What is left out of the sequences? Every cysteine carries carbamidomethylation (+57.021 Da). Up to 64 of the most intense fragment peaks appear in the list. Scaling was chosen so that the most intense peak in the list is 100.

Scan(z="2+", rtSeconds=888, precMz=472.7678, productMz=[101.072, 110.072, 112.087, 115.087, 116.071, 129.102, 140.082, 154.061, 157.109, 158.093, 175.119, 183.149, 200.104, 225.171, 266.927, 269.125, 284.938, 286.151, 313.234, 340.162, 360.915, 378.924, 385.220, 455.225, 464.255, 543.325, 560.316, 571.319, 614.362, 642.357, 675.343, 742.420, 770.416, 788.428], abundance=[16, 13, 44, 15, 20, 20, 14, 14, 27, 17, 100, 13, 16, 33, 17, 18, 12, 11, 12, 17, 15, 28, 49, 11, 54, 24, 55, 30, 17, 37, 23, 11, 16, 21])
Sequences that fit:
1) RIDSVAQR - high
Chemical formula: C38H69N15O13; Calculated mass: 943.5199 Da; Mass error: +1.2 ppm; Explained intensity: 69%; Cleavages seen: 6 of 7; From protein: Isoform 2 of Inhibitor of nuclear factor kappa-B kinase-interacting protein (Ikbip, Q9DBZ1-2); Residues: 235-242
Annotation:
101.07 immonium Q
112.09 immonium R-NH3
157.11 y(1)-H2O
158.09 y(1)-NH3
175.12 y(1)
200.10 internal AQ
286.15 y(2)-NH3
385.22 b(3)
455.23 b(4)-NH3
464.26 p-NH3²⁺
543.33 a(5)
560.32 y(5)
571.32 b(5)
614.36 a(6)
642.36 b(6)
675.34 y(6)
742.42 a(7)
770.42 b(7)
788.43 y(7)

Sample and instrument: The sample was sourced from Mus musculus. Sample details: material: plantaris tendon; genotype: wild type; treatment: mechanical overload; time: 14 days overload; extract: 4 M guanidine-HCl soluble fraction. Proteins were cut into peptides with trypsin. The instrument in this experiment was Q Exactive.